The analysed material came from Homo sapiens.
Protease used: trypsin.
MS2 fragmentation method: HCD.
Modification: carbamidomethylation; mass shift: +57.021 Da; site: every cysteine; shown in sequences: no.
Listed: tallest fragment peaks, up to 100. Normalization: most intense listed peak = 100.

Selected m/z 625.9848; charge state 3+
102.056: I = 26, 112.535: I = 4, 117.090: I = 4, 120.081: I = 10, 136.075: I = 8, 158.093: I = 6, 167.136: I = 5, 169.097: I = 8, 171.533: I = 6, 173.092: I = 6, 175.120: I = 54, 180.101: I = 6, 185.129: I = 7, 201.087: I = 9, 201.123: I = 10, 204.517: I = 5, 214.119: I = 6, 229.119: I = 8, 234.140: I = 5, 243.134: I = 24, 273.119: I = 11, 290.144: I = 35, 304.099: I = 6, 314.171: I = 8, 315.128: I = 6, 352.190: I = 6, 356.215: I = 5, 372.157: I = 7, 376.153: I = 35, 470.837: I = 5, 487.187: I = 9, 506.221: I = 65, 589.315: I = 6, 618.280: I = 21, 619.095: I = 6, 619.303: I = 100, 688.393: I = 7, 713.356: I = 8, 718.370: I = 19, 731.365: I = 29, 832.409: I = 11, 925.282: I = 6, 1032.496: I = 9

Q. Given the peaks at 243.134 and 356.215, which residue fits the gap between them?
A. gap=113.081; residue=leucine or isoleucine (L/I); residue mass=113.084

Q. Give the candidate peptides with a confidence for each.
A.
* LELM(ox)DIIAENVLSEDR 0.99

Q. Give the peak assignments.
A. y1 +R (175.120), y2 +D (290.144), y4 +SE (506.221), y5 +L (619.303), y6 +V (718.370), y7 +N (832.409), y9 +AE (1032.496), b2 +LE (243.134), b3 +L (356.215), b5 +M(ox)D (618.280), b6 +I (731.365), y1-NH3 (158.093), y2-NH3 (273.119), b6-H2O (713.356), int AE-CO (173.092), int IA (185.129), int AE (201.087), int LS (201.123), int NV (214.119), int DI (229.119), int IAE (314.171), int AEN (315.128), int LM(ox)D (376.153), imm(E) (102.056)

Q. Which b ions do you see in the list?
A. b2, b3, b5 and b6.

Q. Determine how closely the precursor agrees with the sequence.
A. A theoretical m/z of 625.9838 puts the error at +1.6 ppm.

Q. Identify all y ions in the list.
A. y1, y2, y4, y5, y6, y7 and y9.